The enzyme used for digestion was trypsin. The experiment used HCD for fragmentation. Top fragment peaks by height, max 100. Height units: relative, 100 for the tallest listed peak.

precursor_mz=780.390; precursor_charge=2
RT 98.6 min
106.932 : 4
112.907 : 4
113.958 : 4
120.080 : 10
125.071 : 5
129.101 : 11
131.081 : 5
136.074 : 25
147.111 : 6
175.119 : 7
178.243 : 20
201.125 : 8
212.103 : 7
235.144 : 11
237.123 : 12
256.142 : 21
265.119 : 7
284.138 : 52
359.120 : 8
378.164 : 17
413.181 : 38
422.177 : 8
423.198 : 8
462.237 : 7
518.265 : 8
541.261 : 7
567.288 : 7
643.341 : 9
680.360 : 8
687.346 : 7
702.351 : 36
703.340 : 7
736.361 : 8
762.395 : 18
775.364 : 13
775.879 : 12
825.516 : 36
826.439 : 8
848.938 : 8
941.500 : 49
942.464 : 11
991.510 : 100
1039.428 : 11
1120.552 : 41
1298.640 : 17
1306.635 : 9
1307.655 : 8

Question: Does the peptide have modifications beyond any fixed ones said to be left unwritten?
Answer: No, there is none to report.

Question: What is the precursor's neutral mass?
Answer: 1558.765 Da, calculated as (m/z − 1.00728) × 2.

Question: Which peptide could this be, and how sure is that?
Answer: GVPWEPVDLEGYAK
Probability correct: 99%

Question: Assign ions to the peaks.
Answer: 129.101 [a2] | 136.074 [immonium Y] | 147.111 [y1] | 201.125 [y2-NH3] | 413.181 [internal PWE] | 567.288 [y5] | 680.360 [y6] | 702.351 [y12 2+] | 991.510 [y9] | 1120.552 [y10] | 1306.635 [y11]